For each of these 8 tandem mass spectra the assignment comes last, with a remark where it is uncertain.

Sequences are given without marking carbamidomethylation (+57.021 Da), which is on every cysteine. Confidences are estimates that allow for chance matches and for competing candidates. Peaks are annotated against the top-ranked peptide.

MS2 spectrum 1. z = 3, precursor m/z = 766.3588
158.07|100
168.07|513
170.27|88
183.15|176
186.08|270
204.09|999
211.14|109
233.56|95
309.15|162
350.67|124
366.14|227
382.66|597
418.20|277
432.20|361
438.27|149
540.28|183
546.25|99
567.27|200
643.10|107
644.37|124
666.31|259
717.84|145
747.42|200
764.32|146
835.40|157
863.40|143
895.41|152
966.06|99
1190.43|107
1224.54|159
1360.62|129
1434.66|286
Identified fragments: none
Candidate peptides: no confident match

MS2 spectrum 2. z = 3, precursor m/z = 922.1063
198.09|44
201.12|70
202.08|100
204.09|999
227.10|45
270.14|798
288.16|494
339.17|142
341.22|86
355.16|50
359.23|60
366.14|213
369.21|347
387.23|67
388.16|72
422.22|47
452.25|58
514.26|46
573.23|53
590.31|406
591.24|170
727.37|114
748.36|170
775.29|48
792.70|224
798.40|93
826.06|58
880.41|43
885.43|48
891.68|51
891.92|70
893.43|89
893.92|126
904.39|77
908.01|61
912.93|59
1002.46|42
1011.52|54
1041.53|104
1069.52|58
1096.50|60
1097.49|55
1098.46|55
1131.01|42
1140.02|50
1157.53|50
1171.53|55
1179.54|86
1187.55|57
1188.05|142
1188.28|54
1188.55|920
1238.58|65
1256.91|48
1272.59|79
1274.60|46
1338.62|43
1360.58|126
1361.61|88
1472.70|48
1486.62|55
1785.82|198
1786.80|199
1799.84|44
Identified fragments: none
Candidate peptides: unassigned

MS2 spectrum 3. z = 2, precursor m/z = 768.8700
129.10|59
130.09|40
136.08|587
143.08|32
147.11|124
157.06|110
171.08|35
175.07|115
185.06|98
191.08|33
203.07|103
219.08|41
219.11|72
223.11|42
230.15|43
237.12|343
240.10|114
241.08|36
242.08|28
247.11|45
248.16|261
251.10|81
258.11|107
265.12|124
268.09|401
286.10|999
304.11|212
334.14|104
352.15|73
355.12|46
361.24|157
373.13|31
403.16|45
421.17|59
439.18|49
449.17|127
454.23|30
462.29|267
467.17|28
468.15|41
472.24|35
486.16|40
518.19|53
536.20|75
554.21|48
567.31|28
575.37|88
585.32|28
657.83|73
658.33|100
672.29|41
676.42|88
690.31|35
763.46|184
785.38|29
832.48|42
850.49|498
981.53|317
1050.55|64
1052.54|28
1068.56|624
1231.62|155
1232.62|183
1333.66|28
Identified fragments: none
Candidate peptides: no peptide assigned

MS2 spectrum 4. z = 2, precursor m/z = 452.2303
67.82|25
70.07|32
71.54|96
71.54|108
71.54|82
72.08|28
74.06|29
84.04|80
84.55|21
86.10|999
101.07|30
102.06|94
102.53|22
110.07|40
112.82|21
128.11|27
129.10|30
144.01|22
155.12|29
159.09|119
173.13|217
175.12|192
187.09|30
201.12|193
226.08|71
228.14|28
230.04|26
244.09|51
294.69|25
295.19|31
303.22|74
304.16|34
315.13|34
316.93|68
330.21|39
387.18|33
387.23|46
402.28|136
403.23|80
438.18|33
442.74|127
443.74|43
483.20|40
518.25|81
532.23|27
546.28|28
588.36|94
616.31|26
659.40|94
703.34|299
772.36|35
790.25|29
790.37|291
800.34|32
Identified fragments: none
Candidate peptides: unassigned

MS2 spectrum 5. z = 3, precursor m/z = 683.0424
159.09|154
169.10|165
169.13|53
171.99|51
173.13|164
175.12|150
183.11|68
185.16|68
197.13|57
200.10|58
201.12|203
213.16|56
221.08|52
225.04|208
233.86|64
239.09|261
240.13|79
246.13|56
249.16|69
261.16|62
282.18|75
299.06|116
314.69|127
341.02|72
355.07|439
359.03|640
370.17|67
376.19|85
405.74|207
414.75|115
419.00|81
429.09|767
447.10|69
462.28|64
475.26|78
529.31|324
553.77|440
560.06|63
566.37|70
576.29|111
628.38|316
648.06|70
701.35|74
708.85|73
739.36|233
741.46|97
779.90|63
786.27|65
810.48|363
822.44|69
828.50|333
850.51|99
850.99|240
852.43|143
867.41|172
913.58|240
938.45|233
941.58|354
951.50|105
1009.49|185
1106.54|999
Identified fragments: 169.10 internal PA, 173.13 internal SL-CO, 175.12 y1, 183.11 internal SL-H2O, 185.16 internal LV-CO, 200.10 b4-NH3++, 201.12 internal SL, 213.16 internal LV, 240.13 internal PAA, 282.18 internal LPA, 314.69 b6++, 405.74 b8-H2O++, 414.75 b8++, 462.28 b9-H2O++, 529.31 b5, 553.77 y9++, 576.29 y4, 628.38 b6, 739.36 y5, 741.46 b7, 810.48 b8-H2O, 828.50 b8, 867.41 y6, 913.58 a9, 938.45 y7, 941.58 b9, 1009.49 y8, 1106.54 y9
Candidate peptides:
1) RTASLVLSLPAAQYCLQR, very strong
Intensity explained: 56%; Stretches of unproven order: R1-L5, C15-Q17

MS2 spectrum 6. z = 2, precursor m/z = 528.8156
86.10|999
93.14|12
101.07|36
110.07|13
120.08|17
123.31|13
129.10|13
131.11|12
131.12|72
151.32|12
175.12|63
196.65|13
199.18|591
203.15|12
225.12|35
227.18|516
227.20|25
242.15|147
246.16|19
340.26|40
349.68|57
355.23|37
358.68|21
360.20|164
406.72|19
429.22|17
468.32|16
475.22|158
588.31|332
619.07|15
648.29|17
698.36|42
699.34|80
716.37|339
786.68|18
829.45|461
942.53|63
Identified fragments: none
Candidate peptides: unidentified

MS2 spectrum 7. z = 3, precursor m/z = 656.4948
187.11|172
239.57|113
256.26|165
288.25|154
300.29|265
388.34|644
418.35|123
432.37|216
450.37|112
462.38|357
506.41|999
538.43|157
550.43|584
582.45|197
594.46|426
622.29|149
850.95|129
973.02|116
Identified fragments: none
Candidate peptides: none found

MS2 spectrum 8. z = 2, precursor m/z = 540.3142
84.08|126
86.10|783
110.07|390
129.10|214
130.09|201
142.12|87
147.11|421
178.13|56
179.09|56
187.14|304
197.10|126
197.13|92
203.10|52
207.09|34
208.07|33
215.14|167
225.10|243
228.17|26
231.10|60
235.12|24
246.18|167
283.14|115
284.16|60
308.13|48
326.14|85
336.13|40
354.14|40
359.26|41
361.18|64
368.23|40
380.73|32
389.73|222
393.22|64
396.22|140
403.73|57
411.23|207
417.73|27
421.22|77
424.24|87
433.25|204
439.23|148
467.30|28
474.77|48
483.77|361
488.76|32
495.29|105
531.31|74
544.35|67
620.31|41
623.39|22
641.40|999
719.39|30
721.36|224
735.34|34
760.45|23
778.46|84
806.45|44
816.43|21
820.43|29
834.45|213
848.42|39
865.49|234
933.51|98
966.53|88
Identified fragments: none
Candidate peptides: not identified

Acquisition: The origin of the sample is Homo sapiens. Instrument of acquisition: Q Exactive.